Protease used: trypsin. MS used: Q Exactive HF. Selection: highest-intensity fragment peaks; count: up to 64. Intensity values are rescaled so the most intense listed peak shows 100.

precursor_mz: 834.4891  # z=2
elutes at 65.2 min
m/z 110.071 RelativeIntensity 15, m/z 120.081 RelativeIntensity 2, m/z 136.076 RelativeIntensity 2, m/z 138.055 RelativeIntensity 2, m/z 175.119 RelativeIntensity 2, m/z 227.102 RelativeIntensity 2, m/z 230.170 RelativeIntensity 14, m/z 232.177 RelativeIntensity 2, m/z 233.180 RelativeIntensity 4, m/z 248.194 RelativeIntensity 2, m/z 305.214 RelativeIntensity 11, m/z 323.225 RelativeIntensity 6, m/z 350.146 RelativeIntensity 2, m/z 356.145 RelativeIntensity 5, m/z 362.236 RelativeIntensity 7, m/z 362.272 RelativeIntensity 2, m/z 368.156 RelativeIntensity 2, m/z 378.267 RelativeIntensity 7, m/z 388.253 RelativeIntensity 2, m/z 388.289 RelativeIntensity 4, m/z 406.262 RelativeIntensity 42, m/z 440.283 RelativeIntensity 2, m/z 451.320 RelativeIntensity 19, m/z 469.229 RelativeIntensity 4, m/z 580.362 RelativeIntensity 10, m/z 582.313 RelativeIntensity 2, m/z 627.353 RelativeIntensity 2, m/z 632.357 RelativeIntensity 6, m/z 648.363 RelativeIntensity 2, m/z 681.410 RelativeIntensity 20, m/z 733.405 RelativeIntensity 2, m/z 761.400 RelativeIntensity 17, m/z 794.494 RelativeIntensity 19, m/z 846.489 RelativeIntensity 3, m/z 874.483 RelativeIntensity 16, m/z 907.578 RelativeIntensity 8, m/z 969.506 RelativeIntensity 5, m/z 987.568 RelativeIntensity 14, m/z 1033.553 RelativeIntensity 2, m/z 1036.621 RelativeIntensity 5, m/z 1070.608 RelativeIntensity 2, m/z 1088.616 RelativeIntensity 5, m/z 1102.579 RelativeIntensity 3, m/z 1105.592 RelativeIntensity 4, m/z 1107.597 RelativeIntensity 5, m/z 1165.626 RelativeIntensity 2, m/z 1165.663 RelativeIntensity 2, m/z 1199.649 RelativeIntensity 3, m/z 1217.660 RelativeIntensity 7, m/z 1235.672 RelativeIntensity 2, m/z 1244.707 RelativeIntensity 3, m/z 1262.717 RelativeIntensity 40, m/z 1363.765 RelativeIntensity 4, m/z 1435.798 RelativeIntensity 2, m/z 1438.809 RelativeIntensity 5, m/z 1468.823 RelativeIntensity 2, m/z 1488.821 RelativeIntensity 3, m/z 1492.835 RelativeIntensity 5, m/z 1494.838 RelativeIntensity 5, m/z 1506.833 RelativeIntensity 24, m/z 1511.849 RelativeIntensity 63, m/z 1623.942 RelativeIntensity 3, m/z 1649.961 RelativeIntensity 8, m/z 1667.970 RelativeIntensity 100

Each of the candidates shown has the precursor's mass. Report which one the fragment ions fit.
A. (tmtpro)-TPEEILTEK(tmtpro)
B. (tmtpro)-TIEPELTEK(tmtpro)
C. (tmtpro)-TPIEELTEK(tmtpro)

Answer A: (tmtpro)-TPEEILTEK(tmtpro). Matches (b and y ions) = 15 for A, 10 for B and 11 for C.

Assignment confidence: firm
What each peak is: {"227.10": "int. PE", "305.21": "tag ion", "356.15": "int. PEE", "378.27": "a1", "406.26": "b1", "451.32": "y1", "469.23": "int. PEEI", "580.36": "y2", "582.31": "int. PEEIL", "632.36": "b3", "681.41": "y3", "733.41": "a4", "761.40": "b4", "794.49": "y4", "846.49": "a5", "874.48": "b5", "907.58": "y5", "987.57": "b6", "1036.62": "y6", "1070.61": "b7-H2O", "1088.62": "b7", "1165.66": "y7", "1199.65": "b8-H2O", "1217.66": "b8", "1244.71": "y8-H2O", "1262.72": "y8", "1667.97": "precursor"}